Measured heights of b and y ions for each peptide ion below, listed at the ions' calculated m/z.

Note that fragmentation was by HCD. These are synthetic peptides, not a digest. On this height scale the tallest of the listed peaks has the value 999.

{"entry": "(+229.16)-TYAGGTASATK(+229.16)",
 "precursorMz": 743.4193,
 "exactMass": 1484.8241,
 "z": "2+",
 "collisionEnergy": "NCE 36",
 "peaks": {"331.218": [909, "b1"],"376.276": [879, "y1"],"477.323": [539, "y2"],"494.281": [779, "b2"],"548.361": [200, "y3"],"565.318": [789, "b3"],"622.340": [170, "b4"],"635.393": [559, "y4"],"706.430": [370, "y5"],"780.409": [360, "b6"],"807.477": [160, "y6"],"851.446": [170, "b7"],"864.499": [320, "y7"],"921.520": [999, "y8"],"938.478": [490, "b8"],"992.557": [779, "y9"],"1009.515": [180, "b9"],"1155.621": [649, "y10"]}}

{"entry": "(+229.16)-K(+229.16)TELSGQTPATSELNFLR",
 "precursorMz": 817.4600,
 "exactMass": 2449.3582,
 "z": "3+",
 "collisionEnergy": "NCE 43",
 "peaks": {"175.119": [689, "y1"],"288.203": [140, "y2"],"294.218": [100, "b1++"],"344.742": [120, "b2++"],"409.263": [999, "b3++"],"435.271": [100, "y3"],"465.805": [370, "b4++"],"509.321": [400, "b5++"],"537.832": [430, "b6++"],"549.314": [130, "y4"],"587.428": [240, "b1"],"601.861": [539, "b7++"],"652.385": [230, "b8++"],"662.398": [360, "y5"],"688.476": [80, "b2"],"736.430": [30, "b10++"],"791.441": [100, "y6"],"817.518": [260, "b3"],"878.473": [210, "y7"],"930.602": [90, "b4"],"979.521": [270, "y8"],"1017.634": [100, "b5"],"1050.558": [230, "y9"],"1074.656": [120, "b6"],"1147.611": [569, "y10"],"1202.714": [90, "b7"],"1248.658": [50, "y11"],"1303.762": [20, "b8"],"1433.738": [20, "y13"],"1520.770": [30, "y14"]}}

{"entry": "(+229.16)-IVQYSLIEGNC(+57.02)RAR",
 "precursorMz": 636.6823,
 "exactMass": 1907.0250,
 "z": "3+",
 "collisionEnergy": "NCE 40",
 "peaks": {"175.119": [629, "y1"],"201.632": [20, "y3++"],"246.156": [150, "y2"],"281.648": [40, "y4++"],"338.669": [30, "y5++"],"343.254": [480, "b1"],"367.180": [390, "y6++"],"402.257": [10, "y3"],"431.701": [50, "y7++"],"442.323": [819, "b2"],"488.243": [50, "y8++"],"544.785": [60, "y9++"],"562.288": [30, "y4"],"570.381": [999, "b3"],"588.301": [60, "y10++"],"669.833": [70, "y11++"],"676.331": [20, "y5"],"733.862": [80, "y12++"],"783.396": [250, "y13++"],"820.477": [599, "b5"],"831.945": [40, "b12++"],"862.395": [100, "y7"],"867.464": [80, "b13++"],"933.561": [240, "b6"],"975.479": [70, "y8"],"1046.645": [30, "b7"],"1088.563": [30, "y9"],"1338.658": [40, "y11"]}}

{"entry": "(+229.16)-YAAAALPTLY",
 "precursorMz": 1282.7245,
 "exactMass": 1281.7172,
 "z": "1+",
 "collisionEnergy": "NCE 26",
 "peaks": {"393.234": [20, "b1"],"464.271": [30, "b2"],"493.266": [30, "y4"],"535.308": [60, "b3"],"606.345": [130, "b4"],"677.382": [430, "b5"],"790.466": [999, "b6"],"988.567": [50, "b8"],"1101.651": [90, "b9"]}}

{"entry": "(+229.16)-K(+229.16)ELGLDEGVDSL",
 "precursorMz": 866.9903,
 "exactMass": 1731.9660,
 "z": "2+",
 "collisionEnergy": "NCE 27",
 "peaks": {"219.134": [20, "y2"],"334.161": [20, "y3"],"490.251": [10, "y5"],"557.847": [430, "b6++"],"587.428": [20, "b1"],"619.293": [40, "y6"],"622.369": [150, "b7++"],"650.879": [150, "b8++"],"700.414": [430, "b9++"],"716.471": [30, "b2"],"734.320": [10, "y7"],"757.927": [999, "b10++"],"801.443": [350, "b11++"],"829.555": [30, "b3"],"886.576": [20, "b4"],"904.426": [10, "y9"],"999.660": [20, "b5"],"1114.687": [40, "b6"],"1243.730": [20, "b7"],"1300.751": [10, "b8"],"1399.820": [20, "b9"]}}

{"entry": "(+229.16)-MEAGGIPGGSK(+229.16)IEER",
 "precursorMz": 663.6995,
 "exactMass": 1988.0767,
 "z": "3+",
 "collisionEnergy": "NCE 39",
 "peaks": {"175.119": [639, "y1"],"304.162": [549, "y2"],"361.211": [260, "b1"],"433.204": [50, "y3"],"452.277": [30, "y5++"],"490.253": [360, "b2"],"495.793": [30, "y6++"],"524.303": [50, "y7++"],"546.288": [50, "y4"],"561.290": [160, "b3"],"601.341": [789, "y9++"],"618.312": [160, "b4"],"657.883": [30, "y10++"],"675.333": [999, "b5"],"686.393": [40, "y11++"],"714.904": [90, "y12++"],"722.405": [120, "b11++"],"750.423": [170, "y13++"],"778.947": [50, "b12++"],"788.417": [410, "b6"],"814.944": [120, "y14++"],"843.468": [180, "b13++"],"907.990": [140, "b14++"],"1104.621": [60, "y8"],"1201.674": [360, "y9"]}}

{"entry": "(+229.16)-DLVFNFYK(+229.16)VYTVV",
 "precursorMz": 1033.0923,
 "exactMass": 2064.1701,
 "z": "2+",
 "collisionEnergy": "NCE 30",
 "peaks": {"345.197": [250, "b1"],"458.281": [260, "b2"],"557.350": [420, "b3"],"704.418": [180, "b4"],"743.429": [549, "b8++"],"792.963": [849, "b9++"],"818.461": [120, "b5"],"860.997": [80, "y12++"],"874.495": [869, "b10++"],"925.019": [999, "b11++"],"937.592": [90, "y6"],"965.529": [559, "b6"],"974.553": [989, "b12++"],"1100.655": [100, "y7"],"1128.593": [70, "b7"],"1247.724": [70, "y8"],"1361.767": [90, "y9"],"1508.835": [140, "y10"],"1584.919": [20, "b9"],"1607.903": [50, "y11"],"1720.988": [30, "y12"]}}

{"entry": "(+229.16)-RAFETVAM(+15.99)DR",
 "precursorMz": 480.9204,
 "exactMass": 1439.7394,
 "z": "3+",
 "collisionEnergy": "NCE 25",
 "peaks": {"175.119": [999, "y1"],"193.639": [60, "b1++"],"229.158": [70, "b2++"],"254.613": [30, "y4++"],"290.146": [40, "y2"],"302.692": [70, "b3++"],"304.147": [40, "y5++"],"354.671": [30, "y6++"],"367.213": [559, "b4++"],"417.737": [130, "b5++"],"467.271": [210, "b6++"],"502.790": [240, "b7++"],"508.218": [270, "y4"],"576.308": [170, "b8++"],"607.287": [100, "y5"],"633.821": [809, "b9++"],"708.334": [160, "y6"],"733.419": [20, "b4"],"837.377": [20, "y7"],"1004.573": [20, "b7"]}}